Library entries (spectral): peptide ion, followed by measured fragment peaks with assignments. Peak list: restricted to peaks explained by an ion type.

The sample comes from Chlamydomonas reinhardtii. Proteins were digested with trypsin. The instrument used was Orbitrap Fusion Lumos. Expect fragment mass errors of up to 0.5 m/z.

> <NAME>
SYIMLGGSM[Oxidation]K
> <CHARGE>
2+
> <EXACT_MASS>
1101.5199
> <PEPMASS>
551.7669
M/Z I assignment
852.47 234 y8+
608.36 215 y6+ or b5+
495.28 405 y5+ or b4+
381.17 203 y3+
251.11 1000 b2+
223.16 950 a2+
147.17 221 y1+
136.09 403 Y immonium
129.08 487 y1-H2O+
Confidence: 99%